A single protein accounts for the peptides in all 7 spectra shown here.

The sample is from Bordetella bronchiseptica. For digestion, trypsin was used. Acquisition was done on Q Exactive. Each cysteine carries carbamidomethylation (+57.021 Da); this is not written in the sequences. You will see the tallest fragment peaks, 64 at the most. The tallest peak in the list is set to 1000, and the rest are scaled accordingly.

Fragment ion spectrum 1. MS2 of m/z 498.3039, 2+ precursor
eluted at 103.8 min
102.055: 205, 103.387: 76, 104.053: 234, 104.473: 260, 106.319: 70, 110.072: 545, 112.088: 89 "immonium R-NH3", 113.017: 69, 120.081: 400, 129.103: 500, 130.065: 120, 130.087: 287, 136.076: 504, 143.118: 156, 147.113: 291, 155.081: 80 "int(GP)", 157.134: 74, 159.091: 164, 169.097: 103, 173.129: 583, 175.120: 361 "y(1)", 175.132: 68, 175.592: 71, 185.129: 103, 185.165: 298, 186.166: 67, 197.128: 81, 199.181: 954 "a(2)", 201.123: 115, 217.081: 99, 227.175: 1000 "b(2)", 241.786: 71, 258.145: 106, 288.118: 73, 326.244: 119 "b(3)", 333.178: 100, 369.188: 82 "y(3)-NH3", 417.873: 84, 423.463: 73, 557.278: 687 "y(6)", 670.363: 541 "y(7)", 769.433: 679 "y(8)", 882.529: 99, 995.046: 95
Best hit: IIVLGGGPNR
Confidence: almost certain

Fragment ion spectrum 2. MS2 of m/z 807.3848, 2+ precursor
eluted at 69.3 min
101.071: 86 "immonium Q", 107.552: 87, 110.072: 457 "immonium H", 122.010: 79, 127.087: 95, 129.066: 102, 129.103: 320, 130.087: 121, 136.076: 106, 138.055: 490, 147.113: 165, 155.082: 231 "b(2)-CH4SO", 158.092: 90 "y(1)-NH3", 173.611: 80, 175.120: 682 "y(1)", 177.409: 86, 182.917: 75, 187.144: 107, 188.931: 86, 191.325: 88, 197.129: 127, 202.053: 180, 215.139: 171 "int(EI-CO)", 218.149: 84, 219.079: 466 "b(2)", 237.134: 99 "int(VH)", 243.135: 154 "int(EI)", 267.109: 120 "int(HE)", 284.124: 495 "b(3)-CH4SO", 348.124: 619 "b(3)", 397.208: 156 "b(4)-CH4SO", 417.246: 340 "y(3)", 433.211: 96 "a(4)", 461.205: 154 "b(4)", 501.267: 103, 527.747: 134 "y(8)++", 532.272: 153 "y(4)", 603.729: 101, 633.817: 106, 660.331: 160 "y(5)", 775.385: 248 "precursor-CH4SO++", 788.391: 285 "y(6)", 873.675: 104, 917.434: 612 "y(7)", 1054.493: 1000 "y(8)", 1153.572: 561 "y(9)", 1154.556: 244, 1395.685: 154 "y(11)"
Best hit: AM[Oxidation]EIVHEQQDLER
Confidence: almost certain

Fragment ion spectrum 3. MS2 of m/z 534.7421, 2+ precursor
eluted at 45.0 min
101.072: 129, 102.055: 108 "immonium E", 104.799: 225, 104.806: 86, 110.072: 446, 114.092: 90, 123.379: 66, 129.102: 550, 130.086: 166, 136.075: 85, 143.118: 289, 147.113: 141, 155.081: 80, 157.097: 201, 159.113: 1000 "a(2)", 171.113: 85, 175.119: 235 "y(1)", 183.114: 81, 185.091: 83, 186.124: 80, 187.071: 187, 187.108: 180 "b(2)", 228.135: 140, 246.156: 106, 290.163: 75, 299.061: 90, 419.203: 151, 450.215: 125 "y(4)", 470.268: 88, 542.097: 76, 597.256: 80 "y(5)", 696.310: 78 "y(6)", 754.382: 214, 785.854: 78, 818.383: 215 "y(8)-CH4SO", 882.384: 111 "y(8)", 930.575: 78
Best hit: SVGEVM[Oxidation]AM[Oxidation]GR
Confidence: almost certain

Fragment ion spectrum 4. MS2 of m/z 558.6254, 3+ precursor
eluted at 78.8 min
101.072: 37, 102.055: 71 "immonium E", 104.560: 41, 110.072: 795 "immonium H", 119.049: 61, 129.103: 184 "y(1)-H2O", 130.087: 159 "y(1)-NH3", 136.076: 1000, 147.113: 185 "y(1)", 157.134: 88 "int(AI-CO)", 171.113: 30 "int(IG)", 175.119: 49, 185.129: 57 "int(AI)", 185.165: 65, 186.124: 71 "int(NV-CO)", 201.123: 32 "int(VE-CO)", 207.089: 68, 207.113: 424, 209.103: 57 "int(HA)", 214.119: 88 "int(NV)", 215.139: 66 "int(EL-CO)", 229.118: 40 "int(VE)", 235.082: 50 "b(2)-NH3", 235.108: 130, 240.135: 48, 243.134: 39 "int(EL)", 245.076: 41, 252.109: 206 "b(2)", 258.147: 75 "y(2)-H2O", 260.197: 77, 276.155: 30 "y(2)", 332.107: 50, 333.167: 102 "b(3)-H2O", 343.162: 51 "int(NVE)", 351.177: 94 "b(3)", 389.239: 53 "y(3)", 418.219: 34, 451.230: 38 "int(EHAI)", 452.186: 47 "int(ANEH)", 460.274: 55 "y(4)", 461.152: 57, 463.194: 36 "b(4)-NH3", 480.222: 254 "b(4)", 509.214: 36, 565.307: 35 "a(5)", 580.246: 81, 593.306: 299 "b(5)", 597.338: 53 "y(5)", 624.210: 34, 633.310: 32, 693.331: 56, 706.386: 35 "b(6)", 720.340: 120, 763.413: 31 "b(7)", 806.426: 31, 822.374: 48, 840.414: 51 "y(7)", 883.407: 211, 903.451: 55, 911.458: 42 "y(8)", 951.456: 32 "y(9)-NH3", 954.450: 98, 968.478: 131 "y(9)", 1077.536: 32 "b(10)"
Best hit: HNVELIGANEHAIEK
Confidence: almost certain

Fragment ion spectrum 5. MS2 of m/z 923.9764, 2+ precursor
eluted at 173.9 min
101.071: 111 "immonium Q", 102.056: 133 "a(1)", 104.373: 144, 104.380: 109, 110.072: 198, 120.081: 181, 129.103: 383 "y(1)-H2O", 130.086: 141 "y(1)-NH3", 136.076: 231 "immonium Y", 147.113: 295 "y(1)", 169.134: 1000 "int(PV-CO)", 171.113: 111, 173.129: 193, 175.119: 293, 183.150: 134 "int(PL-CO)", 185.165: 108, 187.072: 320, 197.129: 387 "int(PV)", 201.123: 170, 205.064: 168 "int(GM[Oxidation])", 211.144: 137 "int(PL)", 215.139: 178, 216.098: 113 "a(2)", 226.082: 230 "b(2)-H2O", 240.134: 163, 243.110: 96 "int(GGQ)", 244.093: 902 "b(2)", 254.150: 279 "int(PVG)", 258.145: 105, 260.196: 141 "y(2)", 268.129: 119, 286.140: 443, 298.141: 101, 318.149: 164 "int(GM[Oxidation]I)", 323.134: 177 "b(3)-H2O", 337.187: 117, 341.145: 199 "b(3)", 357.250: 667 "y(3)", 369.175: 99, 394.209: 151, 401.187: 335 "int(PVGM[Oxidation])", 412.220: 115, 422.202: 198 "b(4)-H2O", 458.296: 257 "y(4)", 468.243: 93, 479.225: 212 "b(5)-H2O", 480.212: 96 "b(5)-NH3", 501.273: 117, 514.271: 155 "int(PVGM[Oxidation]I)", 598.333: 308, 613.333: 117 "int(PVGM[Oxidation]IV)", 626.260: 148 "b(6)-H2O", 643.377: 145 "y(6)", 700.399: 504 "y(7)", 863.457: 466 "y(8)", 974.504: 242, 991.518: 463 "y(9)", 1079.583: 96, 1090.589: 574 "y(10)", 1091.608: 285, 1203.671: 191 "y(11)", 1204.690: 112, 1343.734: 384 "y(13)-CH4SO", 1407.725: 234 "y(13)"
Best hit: ENPVGM[Oxidation]IVQYGGQTPLK
Confidence: almost certain

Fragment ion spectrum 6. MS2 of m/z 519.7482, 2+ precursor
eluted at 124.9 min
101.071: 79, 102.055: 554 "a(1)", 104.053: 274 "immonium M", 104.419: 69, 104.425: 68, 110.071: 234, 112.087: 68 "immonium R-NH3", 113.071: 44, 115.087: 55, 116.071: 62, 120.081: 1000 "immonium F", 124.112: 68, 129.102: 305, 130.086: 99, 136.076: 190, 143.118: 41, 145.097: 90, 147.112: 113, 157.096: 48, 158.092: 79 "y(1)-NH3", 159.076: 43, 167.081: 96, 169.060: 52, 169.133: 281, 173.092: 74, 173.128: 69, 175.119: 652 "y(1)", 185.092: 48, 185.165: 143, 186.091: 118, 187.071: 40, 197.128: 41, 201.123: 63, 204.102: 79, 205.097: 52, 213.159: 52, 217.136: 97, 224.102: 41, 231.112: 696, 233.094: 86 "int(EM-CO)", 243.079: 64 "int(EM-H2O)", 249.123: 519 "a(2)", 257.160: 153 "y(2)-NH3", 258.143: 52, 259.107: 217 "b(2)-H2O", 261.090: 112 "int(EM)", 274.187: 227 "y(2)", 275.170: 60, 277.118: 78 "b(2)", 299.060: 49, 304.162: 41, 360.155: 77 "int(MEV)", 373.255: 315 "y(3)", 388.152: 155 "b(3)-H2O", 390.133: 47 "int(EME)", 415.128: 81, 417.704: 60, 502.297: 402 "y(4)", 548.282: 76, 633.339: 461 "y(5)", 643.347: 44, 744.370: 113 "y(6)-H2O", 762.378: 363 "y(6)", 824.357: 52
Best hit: EFEMEVVR
Confidence: almost certain

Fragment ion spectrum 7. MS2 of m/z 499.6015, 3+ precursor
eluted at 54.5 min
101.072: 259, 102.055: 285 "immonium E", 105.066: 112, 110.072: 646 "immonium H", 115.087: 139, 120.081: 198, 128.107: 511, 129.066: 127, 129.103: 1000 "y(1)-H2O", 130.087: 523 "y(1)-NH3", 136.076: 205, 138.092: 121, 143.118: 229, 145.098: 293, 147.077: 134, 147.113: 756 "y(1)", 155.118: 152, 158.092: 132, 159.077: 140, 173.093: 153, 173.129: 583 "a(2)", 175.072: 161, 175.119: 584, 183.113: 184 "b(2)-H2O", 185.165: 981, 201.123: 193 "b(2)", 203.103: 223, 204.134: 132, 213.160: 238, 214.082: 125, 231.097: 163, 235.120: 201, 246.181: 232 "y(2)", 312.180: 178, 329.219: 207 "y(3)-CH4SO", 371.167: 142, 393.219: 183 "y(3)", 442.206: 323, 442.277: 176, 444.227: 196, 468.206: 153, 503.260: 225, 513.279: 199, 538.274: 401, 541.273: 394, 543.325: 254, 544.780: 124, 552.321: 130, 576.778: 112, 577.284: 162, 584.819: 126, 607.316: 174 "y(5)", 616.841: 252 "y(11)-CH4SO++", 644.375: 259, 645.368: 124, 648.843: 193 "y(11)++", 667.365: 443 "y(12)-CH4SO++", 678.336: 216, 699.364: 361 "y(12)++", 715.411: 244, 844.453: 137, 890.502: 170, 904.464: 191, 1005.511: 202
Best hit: VTEGRPHIVDM[Oxidation]VK
Confidence: highly likely

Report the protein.
Carbamoyl phosphate synthase large chain (carB, A0ABR4R870).

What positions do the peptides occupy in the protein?
HNVELIGANEHAIEK (111-125), EFEMEVVR (222-229), SVGEVMAMGR (387-396), IIVLGGGPNR (563-572), ENPVGMIVQYGGQTPLK (634-650), AMEIVHEQQDLER (725-737), VTEGRPHIVDMVK (995-1007).

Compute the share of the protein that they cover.
Coverage by residue: 86 of 1080 (8%).